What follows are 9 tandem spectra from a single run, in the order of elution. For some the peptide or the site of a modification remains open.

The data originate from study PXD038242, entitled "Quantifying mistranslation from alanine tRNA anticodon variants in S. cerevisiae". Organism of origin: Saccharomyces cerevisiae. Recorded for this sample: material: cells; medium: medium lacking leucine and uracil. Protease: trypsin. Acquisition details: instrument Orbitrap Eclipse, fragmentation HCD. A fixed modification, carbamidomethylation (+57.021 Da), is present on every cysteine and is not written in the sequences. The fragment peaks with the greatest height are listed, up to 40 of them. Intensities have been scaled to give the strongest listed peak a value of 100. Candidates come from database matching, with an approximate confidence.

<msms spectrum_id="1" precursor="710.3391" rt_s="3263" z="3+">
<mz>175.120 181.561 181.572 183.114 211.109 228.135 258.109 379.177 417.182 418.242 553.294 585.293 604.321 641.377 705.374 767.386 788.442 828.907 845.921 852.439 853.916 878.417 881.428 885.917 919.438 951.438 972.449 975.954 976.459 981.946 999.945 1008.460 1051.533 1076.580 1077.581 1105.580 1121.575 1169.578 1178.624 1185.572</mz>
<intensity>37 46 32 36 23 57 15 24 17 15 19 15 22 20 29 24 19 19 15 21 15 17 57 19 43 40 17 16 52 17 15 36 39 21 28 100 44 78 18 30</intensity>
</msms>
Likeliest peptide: INMDKYHPGYFGK[+100.0160]VGM[+15.9949]R
Est. probability: 20%
Not ruled out: INMDK[+100.0160]YHPGYFGKVGM[+15.9949]R, 15%
Too few site-determining ions to place the modification firmly.
Fragment assignments (top candidate): 175.120 = y1, 379.177 = y3, 885.917 = y14++, 951.438 = y15++, 1008.460 = y16++, 228.135 = b2, 853.916 = y14-CH4SO++, 919.438 = y15-CH4SO++, 976.459 = y16-CH4SO++, 999.945 = y16-NH3++, 211.109 = b2-NH3

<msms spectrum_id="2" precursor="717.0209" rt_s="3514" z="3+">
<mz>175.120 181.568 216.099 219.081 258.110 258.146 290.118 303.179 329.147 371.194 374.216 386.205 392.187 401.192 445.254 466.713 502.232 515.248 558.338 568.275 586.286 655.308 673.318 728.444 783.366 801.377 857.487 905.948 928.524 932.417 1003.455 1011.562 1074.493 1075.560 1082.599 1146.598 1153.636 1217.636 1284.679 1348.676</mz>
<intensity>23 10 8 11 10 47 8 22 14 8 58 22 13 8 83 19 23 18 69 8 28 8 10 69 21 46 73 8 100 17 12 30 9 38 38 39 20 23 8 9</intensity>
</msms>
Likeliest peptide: SK[+42.0106]QEASQMAAM[+15.9949]AEK[+42.0106]LAAQR
Est. probability: 90%
Not ruled out: none
Monoisotopic mass: 2148.0303 Da
Taxon: Saccharomyces cerevisiae
Stretches of unproven order: S1-K2
Fragment assignments: 175.120 = y1, 303.179 = y2, 374.216 = y3, 445.254 = y4, 558.338 = y5, 728.444 = y6, 857.487 = y7, 928.524 = y8, 1075.560 = y9, 1146.598 = y10, 1217.636 = y11, 1348.676 = y12, 258.146 = b2, 386.205 = b3, 515.248 = b4, 586.286 = b5, 673.318 = b6, 801.377 = b7, 401.192 = b7++, 932.417 = b8, 466.713 = b8++, 1003.455 = b9, 502.232 = b9++, 1074.493 = b10, 1011.562 = y9-CH4SO, 1082.599 = y10-CH4SO, 1153.636 = y11-CH4SO, 1284.679 = y12-CH4SO, 568.275 = b5-H2O, 655.308 = b6-H2O, 783.366 = b7-H2O, 392.187 = b7-H2O++, 216.099 = int SQ, 219.081 = int AM[+15.9949], 258.110 = int QE, 290.118 = int AAM[+15.9949], 329.147 = int QEA, 371.194 = int AEK[+42.0106]

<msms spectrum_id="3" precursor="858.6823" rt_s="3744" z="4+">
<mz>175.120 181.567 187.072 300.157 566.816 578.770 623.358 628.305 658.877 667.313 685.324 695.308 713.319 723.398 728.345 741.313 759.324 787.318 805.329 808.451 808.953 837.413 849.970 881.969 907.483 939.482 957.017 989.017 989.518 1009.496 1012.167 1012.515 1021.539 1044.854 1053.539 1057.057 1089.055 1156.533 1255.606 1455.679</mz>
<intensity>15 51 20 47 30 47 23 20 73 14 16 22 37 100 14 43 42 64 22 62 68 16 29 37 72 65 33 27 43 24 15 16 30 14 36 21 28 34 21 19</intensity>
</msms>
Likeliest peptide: GELVESHSK[+100.0160]MVAEVDM[+15.9949]KEALASGQFRPLTR
Est. probability: 15%
Not ruled out: GELVESHSKMVAEVDM[+15.9949]K[+100.0160]EALASGQFRPLTR, 10%; GELVESHSK[+100.0160]M[+15.9949]VAEVDMKEALASGQFRPLTR, 10%
Too few site-determining ions to place the modification firmly.
Fragment assignments (top candidate): 175.120 = y1, 566.816 = y10++, 623.358 = y11++, 658.877 = y12++, 723.398 = y13++, 1044.854 = y27+++, 187.072 = b2, 300.157 = b3

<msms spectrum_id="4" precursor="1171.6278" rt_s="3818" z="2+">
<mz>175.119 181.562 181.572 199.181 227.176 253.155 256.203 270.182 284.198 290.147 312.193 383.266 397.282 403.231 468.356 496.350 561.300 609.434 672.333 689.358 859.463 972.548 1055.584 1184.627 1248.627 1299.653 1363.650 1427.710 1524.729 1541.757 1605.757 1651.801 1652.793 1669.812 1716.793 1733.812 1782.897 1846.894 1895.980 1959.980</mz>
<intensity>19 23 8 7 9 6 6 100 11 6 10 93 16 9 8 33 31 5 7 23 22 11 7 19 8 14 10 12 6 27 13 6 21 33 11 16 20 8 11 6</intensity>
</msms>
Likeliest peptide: VK[+42.0106]LLIQNQDEM[+15.9949]LK[+42.0106]QGTLDR
Est. probability: 90%
Not ruled out: none
Monoisotopic mass: 2341.2311 Da
Taxon: Saccharomyces cerevisiae
Stretches of unproven order: V1-K2, N7-Q8, E10-M11, G15-T16
Fragment assignments: 175.119 = y1, 290.147 = y2, 403.231 = y3, 561.300 = y5, 689.358 = y6, 859.463 = y7, 972.548 = y8, 1248.627 = y10, 1363.650 = y11, 1605.757 = y13, 1733.812 = y14, 1846.894 = y15, 1959.980 = y16, 270.182 = b2, 383.266 = b3, 496.350 = b4, 609.434 = b5, 672.333 = y6-NH3, 1055.584 = y9-CH4SO, 1184.627 = y10-CH4SO, 1299.653 = y11-CH4SO, 1427.710 = y12-CH4SO, 1541.757 = y13-CH4SO, 1669.812 = y14-CH4SO, 1716.793 = y14-NH3, 1782.897 = y15-CH4SO, 1895.980 = y16-CH4SO, 253.155 = b2-NH3, 468.356 = a4, 199.181 = int LL-CO, 227.176 = int LL, 256.203 = int K[+42.0106]L-CO, 284.198 = int K[+42.0106]L, 397.282 = int K[+42.0106]LL

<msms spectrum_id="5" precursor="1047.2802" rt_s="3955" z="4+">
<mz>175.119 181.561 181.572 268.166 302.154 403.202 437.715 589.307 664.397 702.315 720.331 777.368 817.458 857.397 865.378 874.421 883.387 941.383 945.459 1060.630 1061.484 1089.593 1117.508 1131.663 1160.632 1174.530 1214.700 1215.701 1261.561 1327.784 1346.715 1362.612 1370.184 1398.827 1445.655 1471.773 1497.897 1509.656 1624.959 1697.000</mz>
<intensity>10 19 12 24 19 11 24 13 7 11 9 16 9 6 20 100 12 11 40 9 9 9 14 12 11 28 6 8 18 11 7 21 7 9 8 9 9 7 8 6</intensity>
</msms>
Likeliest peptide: MK[+42.0106]TTDTYPSLPK[+42.0106]PLNRPQK[+42.0106]AIAVM[+15.9949]TSGGDAPGMNSNVR
Est. probability: 40%
Not ruled out: none
Fragment assignments: 175.119 = y1, 589.307 = y5, 777.368 = y7, 874.421 = y8, 437.715 = y8++, 945.459 = y9, 1117.508 = y11, 1174.530 = y12, 1261.561 = y13, 1362.612 = y14, 1509.656 = y15, 1370.184 = y26++, 302.154 = b2, 403.202 = b3, 720.331 = b6, 883.387 = b7, 857.397 = y8-NH3, 1445.655 = y15-CH4SO, 702.315 = b6-H2O, 865.378 = b7-H2O, 268.166 = int PK[+42.0106]

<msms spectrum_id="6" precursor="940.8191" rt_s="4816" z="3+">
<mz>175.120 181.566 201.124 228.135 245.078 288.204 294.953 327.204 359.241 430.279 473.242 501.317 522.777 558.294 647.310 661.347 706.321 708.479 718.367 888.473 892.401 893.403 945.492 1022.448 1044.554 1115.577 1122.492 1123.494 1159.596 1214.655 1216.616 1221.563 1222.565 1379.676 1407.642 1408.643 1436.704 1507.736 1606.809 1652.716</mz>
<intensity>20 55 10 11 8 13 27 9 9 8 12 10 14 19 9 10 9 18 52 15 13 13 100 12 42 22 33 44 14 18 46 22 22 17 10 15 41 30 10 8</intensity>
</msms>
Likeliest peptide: ATDVM[+15.9949]LAGK[+42.0106]VAVVAGYGDVGK[+42.0106]GCAAALR
Est. probability: 90%
Not ruled out: none
Monoisotopic mass: 2819.4310 Da
Taxon: Saccharomyces cerevisiae
Stretches of unproven order: A1-L6, A7-K9, D18-V19
Fragment assignments: 175.120 = y1, 288.204 = y2, 359.241 = y3, 430.279 = y4, 501.317 = y5, 661.347 = y6, 718.367 = y7, 888.473 = y8, 945.492 = y9, 1159.596 = y11, 1216.616 = y12, 1379.676 = y13, 1436.704 = y14, 1507.736 = y15, 1606.809 = y16, 647.310 = b6, 473.242 = b9++, 1044.554 = b10, 522.777 = b10++, 1115.577 = b11, 558.294 = b11++, 1214.655 = b12, 228.135 = int GK[+42.0106], 327.204 = int GK[+42.0106]V

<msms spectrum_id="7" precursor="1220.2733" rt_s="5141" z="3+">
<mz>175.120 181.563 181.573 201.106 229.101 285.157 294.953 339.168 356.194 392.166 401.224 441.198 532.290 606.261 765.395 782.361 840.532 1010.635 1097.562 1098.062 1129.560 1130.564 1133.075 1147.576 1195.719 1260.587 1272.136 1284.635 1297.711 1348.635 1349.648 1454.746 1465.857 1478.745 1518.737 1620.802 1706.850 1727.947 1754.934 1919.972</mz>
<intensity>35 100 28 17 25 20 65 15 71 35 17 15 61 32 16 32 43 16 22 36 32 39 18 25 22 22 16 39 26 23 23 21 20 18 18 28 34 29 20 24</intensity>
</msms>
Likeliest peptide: ANK[+42.0106]PMYVDGVNVAPEVDSVLK[+42.0106]HM[+15.9949]K[+42.0106]EFSEQVR
Est. probability: 40%
Not ruled out: none
Fragment assignments: 175.120 = y1, 765.395 = y6, 1348.635 = y10, 1518.737 = y11, 1129.560 = y18++, 356.194 = b3, 1284.635 = y10-CH4SO, 1454.746 = y11-CH4SO, 1097.562 = y18-CH4SO++, 339.168 = b3-NH3, 1147.576 = b21-NH3++, 1098.062 = y18-CH4SO++ isotope, 1349.648 = y10 isotope

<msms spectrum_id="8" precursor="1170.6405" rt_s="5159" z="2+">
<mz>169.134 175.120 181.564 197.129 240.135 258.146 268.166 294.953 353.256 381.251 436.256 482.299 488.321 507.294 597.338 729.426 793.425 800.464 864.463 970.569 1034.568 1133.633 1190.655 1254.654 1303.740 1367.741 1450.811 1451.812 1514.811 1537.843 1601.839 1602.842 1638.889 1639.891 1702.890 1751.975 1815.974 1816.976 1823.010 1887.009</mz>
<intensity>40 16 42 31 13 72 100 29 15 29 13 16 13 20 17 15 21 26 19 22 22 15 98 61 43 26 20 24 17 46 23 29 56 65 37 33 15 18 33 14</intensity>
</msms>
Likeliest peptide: SK[+42.0106]PVALTSFLGYK[+42.0106]AGM[+15.9949]TTIVR
Est. probability: 90%
Not ruled out: none
Monoisotopic mass: 2339.2559 Da
Taxon: Saccharomyces cerevisiae
Stretches of unproven order: S1-K2, P3-V4, G11-Y12, G15-T17, T18-V20
Fragment assignments: 175.120 = y1, 488.321 = y4, 793.425 = y7, 864.463 = y8, 1034.568 = y9, 1254.654 = y11, 1367.741 = y12, 1514.811 = y13, 1601.839 = y14, 1702.890 = y15, 1815.974 = y16, 1887.009 = y17, 258.146 = b2, 729.426 = y7-CH4SO, 800.464 = y8-CH4SO, 970.569 = y9-CH4SO, 1133.633 = y10-CH4SO, 1190.655 = y11-CH4SO, 1303.740 = y12-CH4SO, 1450.811 = y13-CH4SO, 1537.843 = y14-CH4SO, 1638.889 = y15-CH4SO, 1751.975 = y16-CH4SO, 1823.010 = y17-CH4SO, 240.135 = b2-H2O, 436.256 = b4-H2O, 507.294 = b5-H2O, 268.166 = int PVA, 381.251 = int PVAL, 482.299 = int PVALT, 1451.812 = y13-CH4SO isotope, 1602.842 = y14 isotope, 1639.891 = y15-CH4SO isotope, 1816.976 = y16 isotope

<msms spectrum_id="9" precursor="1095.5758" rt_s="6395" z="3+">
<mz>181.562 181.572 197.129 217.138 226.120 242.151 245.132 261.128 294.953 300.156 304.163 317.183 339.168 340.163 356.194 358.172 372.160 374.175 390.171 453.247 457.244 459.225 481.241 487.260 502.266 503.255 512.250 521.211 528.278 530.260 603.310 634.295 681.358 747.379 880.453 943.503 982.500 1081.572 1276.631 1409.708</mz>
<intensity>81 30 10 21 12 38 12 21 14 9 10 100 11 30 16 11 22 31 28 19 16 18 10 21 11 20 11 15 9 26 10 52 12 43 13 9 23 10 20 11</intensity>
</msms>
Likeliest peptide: M[+15.9949]IEIMLPVFDAPQNLVEQAK[+42.0106]LTAATNAK[+42.0106]Q
Est. probability: 25%
Not ruled out: MIEIM[+15.9949]LPVFDAPQNLVEQAK[+42.0106]LTAATNAK[+42.0106]Q, 10%
Too few site-determining ions to place the modification firmly.
Fragment assignments (top candidate): 317.183 = y2, 502.266 = y4, 603.310 = y5, 261.128 = b2, 390.171 = b3, 503.255 = b4, 634.295 = b5, 747.379 = b6, 943.503 = b8, 1276.631 = b11, 300.156 = y2-NH3, 197.129 = b2-CH4SO, 372.160 = b3-H2O, 340.163 = int PQN, 356.194 = int QNL, 358.172 = int AATN, 374.175 = int EIM, 453.247 = int PQNL, 457.244 = int TNAK[+42.0106], 459.225 = int PVFD, 487.260 = int IEIM, 530.260 = int PVFDA, 681.358 = int PQNLVE